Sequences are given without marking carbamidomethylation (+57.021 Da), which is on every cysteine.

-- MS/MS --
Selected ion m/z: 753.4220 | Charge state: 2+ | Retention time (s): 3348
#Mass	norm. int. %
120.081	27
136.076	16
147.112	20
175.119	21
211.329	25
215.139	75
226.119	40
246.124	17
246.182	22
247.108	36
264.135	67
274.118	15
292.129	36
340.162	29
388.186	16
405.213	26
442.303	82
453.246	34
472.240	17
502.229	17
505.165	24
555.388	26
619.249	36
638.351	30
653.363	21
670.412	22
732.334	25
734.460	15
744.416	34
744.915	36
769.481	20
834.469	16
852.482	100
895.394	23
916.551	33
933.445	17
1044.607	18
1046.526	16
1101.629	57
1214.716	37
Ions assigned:
147.11 → y1
246.18 → y2
442.30 → y4
555.39 → y5
670.41 → y6
769.48 → y7
916.55 → y8
1044.61 → y10
1101.63 → y11
1214.72 → y12
292.13 → b2
405.21 → b3
274.12 → b2-H2O
388.19 → b3-NH3
502.23 → b5-NH3
933.45 → b9-H2O
1046.53 → b10-H2O
264.14 → a2
744.42 → prec-H2O^2
744.92 → prec-NH3^2
120.08 → Imm-F
136.08 → Imm-Y
Putative peptide: QYLGGAFVDLPVVK 0.99
Mods: none
Formula: C72H112N16O19
Theoretical neutral mass: 1504.8290 Da
Explained intensity: 53%
Cleavages seen: 10 of 13
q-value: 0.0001
Protein match: Slr1681 protein (slr1681, P74276)
Organism: Synechocystis sp.
Observed mass: 1504.829 Da
Residues the ladder does not order: Q1-Y2, G5-A6, P11-V12

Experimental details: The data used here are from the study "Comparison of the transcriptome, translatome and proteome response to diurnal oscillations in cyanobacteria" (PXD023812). This one is from Synechocystis sp. PCC 6803 substr. GT-I. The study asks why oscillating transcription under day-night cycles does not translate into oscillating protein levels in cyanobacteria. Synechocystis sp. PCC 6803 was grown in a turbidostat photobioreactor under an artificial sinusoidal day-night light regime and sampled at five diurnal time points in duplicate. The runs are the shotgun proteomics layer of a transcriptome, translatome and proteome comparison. Recorded for this sample: strain: PCC 6803 substrain GT-I; material: cells; medium: BG-11; setting: turbidostat photobioreactor, artificial day-night light regime, 7% CO2. Enzymatic digestion was performed using trypsin. Measured on Q Exactive HF (HCD).